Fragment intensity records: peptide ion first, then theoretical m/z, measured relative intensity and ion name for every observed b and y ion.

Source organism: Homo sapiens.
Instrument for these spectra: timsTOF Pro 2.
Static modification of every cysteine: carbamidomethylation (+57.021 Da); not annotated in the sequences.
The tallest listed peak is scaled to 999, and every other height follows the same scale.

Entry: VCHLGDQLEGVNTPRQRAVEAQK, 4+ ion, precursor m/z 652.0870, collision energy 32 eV
260.11, 534 b2
397.17, 497 b3
405.68, 582 b7^2
510.25, 449 b4
555.26, 652 b10^2
567.27, 385 b5
642.36, 999 y11^2
645.36, 337 y6
682.30, 497 b6
699.38, 347 y12^2
777.43, 823 y14^2
810.36, 588 b7
841.95, 475 y15^2
898.49, 395 y16^2
923.44, 449 b8
962.52, 460 y17^2
1020.04, 679 y18^2
1048.55, 144 y19^2
1105.09, 342 y20^2
1109.50, 53 b10

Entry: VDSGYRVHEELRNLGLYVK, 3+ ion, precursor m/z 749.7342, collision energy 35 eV
538.33, 897 y9^2
602.86, 999 y10^2
785.44, 897 y13^2
806.48, 461 y7
834.93, 973 b14^2
919.98, 777 b16^2
1001.51, 487 b17^2
1017.05, 521 y17^2
1043.49, 521 b9
1051.04, 819 b18^2
1074.56, 632 y18^2
1075.66, 427 y9

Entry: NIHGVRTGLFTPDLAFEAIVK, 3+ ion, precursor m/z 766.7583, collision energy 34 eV
365.19, 511 b3
418.23, 305 b8^2
430.30, 686 y4
548.31, 602 b10^2
551.81, 938 y10^2
598.83, 808 b11^2
602.33, 420 y11^2
704.87, 938 b13^2
706.41, 137 y6
761.41, 76 b14^2
777.45, 374 y7
796.93, 381 b15^2
890.53, 999 y8
934.99, 519 b17^2
948.54, 435 b9
967.54, 724 y18^2
970.50, 610 b18^2
1027.05, 846 b19^2
1036.07, 92 y19^2
1076.58, 168 b20^2
1095.61, 366 b10
1102.61, 381 y10
1196.65, 305 b11
1350.73, 465 y12

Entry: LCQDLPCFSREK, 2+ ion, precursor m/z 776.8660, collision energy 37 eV
274.12, 234 b2
402.18, 646 b3
432.26, 340 y3
517.21, 662 b4
519.29, 353 y4
630.29, 705 b5
666.36, 328 y5
727.34, 187 b6
826.39, 256 y6
887.38, 197 b7
923.44, 999 y7
1034.44, 125 b8
1036.52, 287 y8
1151.55, 203 y9
1279.61, 84 y10

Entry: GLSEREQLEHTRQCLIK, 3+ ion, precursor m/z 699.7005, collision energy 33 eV
373.28, 539 y3
457.24, 477 b8^2
528.29, 602 y8^2
543.29, 419 b5
590.29, 259 b10^2
640.82, 477 b11^2
661.37, 303 y5
777.91, 334 y12^2
862.91, 477 b14^2
918.52, 103 y7
919.45, 696 b15^2
920.48, 446 y14^2
963.99, 433 y15^2
975.99, 999 b16^2
1042.52, 375 b9
1184.62, 187 y9

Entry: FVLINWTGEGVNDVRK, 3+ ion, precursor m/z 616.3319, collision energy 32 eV
247.14, 324 b2
360.23, 606 b3
402.28, 208 y3
487.26, 253 y9^2
517.31, 200 y4
537.78, 401 y10^2
630.82, 330 y11^2
631.35, 287 y5
687.84, 332 y12^2
730.42, 229 y6
744.38, 330 y13^2
787.44, 659 y7
800.93, 999 y14^2
850.46, 50 y15^2
916.48, 195 y8
931.50, 84 b8
973.51, 390 y9
1074.55, 419 y10
1260.63, 90 y11
1374.68, 219 y12

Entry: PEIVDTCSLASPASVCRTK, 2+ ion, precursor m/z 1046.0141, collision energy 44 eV
439.26, 999 b4
750.39, 518 y6
815.36, 663 b7
902.39, 418 b8
1005.51, 82 y9
1076.55, 318 y10
1086.51, 708 b10
1276.67, 182 y12
1537.75, 436 y14